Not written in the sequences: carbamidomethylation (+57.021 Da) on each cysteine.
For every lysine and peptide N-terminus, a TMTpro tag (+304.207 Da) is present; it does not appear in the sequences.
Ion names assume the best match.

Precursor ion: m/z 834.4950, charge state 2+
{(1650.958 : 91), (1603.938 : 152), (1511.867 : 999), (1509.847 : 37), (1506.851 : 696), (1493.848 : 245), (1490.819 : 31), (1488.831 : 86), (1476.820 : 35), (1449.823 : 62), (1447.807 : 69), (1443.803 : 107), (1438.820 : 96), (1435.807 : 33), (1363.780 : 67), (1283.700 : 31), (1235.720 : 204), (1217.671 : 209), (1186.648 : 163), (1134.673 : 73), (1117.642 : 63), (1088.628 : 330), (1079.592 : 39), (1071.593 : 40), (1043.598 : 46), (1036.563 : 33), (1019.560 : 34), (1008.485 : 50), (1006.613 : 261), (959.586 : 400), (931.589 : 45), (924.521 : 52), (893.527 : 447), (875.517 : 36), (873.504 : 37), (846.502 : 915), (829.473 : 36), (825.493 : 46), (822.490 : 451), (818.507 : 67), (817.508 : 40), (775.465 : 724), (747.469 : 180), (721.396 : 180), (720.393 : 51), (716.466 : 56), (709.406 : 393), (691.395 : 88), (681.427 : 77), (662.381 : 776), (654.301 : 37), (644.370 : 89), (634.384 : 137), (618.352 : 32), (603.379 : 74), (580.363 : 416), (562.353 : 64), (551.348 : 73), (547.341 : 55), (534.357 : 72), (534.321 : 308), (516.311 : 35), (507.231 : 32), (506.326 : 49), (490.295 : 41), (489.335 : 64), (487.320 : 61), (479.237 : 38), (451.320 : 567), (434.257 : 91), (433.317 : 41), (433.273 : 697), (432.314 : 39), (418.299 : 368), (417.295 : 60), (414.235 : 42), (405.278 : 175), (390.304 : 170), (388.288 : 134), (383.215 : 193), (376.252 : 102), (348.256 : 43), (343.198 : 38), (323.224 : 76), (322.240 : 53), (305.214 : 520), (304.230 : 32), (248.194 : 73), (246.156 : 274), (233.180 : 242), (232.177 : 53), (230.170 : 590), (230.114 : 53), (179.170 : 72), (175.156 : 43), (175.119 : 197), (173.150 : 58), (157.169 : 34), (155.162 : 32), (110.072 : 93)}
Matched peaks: {"y1": 451.32, "y2": 580.36, "y3": 709.41, "y4": 822.49, "y5": 893.53, "y6": 1006.61, "y7": 1134.67, "y8": 1235.72, "b1": 433.27, "b2": 534.32, "b3": 662.38, "b4": 775.47, "b5": 846.50, "b6": 959.59, "b7": 1088.63, "b8": 1217.67, "y2-H2O": 562.35, "y3-H2O": 691.40, "y5-H2O": 875.52, "y7-NH3": 1117.64, "b2-H2O": 516.31, "b3-H2O": 644.37, "b5-NH3": 829.47, "b7-NH3": 1071.59, "a1": 405.28, "a2": 506.33, "a3": 634.38, "a4": 747.47, "a5": 818.51, "a6": 931.59, "prec-H2O²⁺": 825.49, "internal TQ": 230.11, "internal TQL": 343.20, "internal TQLA": 414.24, "tag ion": 305.21}
Best match: QTQLALEEK (prob. 99%)
Precursor mass error: +0.2 ppm
Bonds covered: 8 of 8
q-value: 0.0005
Protein match: Plasmalemma vesicle-associated protein (PLVAP, Q9BX97)
Location: 343-351

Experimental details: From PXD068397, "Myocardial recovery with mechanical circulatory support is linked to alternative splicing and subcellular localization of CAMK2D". The biological material was derived from Homo sapiens. Peptides were generated by digestion with trypsin. Note that the instrument was Q Exactive HF-X. Fragment m/z values are singly charged equivalents where a charge could be assigned, and as recorded otherwise.